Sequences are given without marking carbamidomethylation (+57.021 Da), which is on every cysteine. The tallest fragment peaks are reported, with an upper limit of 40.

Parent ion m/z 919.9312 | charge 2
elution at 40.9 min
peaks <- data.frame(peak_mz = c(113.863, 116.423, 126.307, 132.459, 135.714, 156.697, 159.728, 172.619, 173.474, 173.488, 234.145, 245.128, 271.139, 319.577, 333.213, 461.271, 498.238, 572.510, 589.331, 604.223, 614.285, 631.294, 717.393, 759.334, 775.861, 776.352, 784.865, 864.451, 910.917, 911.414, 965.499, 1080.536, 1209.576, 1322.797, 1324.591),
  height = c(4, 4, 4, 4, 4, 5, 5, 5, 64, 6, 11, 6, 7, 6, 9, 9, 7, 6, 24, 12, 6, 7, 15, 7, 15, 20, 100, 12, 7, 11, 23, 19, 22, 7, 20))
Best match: VGNPFDEDTFQGAQVSK (prob. 0.99)
Modifications: none | Chemical formula: C80H119N21O29 | Calculated mass: 1837.8483 Da | Explained intensity: 72% | Bond coverage: 11 of 16 | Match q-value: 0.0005 | Protein: Aldehyde dehydrogenase (atd1, B6K520) | Species: Schizosaccharomyces japonicus | Observed mass: 1837.848 Da
Identified fragments: 234.145 is y(2)+ | 245.128 is PF internal | 271.139 is b(3)+ | 333.213 is y(3)+ | 461.271 is y(4)+ | 498.238 is b(5)-NH3+ | 589.331 is y(6)+ | 604.223 is PFDED internal | 717.393 is y(7)+ | 759.334 is b(7)+ | 775.861 is y(14)-H2O++ | 776.352 is y(14)-NH3++ | 784.865 is y(14)++ | 864.451 is y(8)+ | 910.917 is p-H2O++ | 911.414 is p-NH3++ | 965.499 is y(9)+ | 1080.536 is y(10)+ | 1209.576 is y(11)+ | 1324.591 is y(12)+

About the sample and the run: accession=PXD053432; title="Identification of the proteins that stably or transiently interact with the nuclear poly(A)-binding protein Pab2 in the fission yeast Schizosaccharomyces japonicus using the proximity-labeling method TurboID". The analysed material came from Schizosaccharomyces japonicus. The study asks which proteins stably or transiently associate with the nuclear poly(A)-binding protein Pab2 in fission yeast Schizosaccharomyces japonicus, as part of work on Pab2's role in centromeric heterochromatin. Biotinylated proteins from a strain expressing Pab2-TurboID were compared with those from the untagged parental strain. Conditions of this sample: material: vegetative cells; genotype: parental strain (untagged); treatment: no bait (parental control); extract: streptavidin enrichment of biotinylated proteins. Peptides were produced with trypsin as the protease. Mass spectrometer: Orbitrap Fusion. Fragmentation method: HCD.